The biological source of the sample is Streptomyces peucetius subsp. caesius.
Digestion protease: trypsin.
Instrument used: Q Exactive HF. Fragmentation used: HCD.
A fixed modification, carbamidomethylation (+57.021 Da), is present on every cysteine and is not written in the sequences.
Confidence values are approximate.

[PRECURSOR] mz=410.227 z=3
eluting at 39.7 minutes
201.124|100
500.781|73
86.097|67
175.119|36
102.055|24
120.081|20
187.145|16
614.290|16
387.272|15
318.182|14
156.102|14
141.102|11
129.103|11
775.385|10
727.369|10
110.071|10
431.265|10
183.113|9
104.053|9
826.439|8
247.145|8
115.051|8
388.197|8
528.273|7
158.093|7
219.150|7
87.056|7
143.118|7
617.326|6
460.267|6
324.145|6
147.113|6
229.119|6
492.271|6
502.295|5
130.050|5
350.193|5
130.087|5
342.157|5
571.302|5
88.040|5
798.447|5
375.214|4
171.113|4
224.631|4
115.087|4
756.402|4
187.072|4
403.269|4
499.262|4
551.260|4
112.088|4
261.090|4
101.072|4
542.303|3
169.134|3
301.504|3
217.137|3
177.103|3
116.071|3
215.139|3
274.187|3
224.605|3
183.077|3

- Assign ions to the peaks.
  [(175.119, "y1 +R"), (274.187, "y2 +V"), (387.272, "y3 +L"), (502.295, "y4 +D"), (617.326, "y5 +D"), (500.781, "y9++"), (229.119, "b2 +DI"), (727.369, "b7"), (158.093, "y1-NH3"), (756.402, "y6-NH3"), (492.271, "y9-NH3++"), (88.040, "a1"), (201.124, "a2"), (87.056, "internal-GG-CO"), (115.051, "internal-GG"), (143.118, "internal-IG-CO"), (171.113, "internal-IG"), (86.097, "immonium L/I"), (112.088, "immonium R-NH3")]

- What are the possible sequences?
  DIGGLRDDLVR
Certainty: 99%

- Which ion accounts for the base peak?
  m/z 201.124 is identified as a2, representing the first 2 residues (DI), charge 1+, minus CO.

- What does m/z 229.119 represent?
  m/z: 229.119 | Ion: b2 | Description: the first 2 residues (DI), charge 1+